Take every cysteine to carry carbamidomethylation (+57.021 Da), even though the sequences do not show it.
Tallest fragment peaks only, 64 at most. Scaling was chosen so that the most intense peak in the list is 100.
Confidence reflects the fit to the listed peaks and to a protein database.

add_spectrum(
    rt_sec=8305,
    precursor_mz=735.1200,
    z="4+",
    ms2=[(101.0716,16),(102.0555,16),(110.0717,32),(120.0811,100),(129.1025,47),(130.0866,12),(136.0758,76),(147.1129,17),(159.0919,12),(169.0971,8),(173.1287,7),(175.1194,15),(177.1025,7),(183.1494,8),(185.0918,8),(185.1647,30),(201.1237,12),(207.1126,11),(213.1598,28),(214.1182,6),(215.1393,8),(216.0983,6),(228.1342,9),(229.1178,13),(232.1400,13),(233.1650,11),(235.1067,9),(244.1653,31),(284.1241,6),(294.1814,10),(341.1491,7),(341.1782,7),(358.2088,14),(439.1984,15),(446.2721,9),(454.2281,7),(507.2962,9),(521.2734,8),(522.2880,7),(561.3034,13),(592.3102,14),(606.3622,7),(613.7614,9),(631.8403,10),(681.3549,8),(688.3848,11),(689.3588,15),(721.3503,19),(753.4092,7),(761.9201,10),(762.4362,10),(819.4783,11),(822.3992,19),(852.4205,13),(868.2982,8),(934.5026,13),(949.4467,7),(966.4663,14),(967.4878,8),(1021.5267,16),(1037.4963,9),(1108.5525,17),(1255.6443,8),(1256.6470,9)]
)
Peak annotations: imm. E (102.0555), imm. H (110.0717), imm. F (120.0811), y1-H2O (129.1025), y1-NH3 (130.0866), imm. Y (136.0758), y1 (147.1129), DL-CO internal (201.1237), AY-CO internal (207.1126), b2 (215.1393), NI internal (228.1342), DL internal (229.1178), AY internal (235.1067), y2 (244.1653), b6 2+ (341.1782), y3 (358.2088), PENI internal (454.2281), y4 (521.2734), y5 (592.3102), b11 2+ (631.8403), b6 (681.3549), b12 2+ (688.3848), y6 (721.3503), b13-NH3 2+ (753.4092), b13 2+ (761.9201), y7 (822.3992)
Assignment: LTHTDLKPENILFVQ[+0.9840]SDYTEAYNPK
Confidence in the match: 60%
Not ruled out: LTHTDLKPENILFVQSDYTEAYNPK via the M+1 peak (40%)
Protein's organism: Homo sapiens
Measured neutral mass: 2936.451 Da

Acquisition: The specimen is from Homo sapiens. Experimental condition: material: peripheral blood mononuclear cells; treatment: untreated control; extract: nuclear proteins; method: Q Exactive LC-MS/MS. Digestion: trypsin. Fragmentation mode: HCD.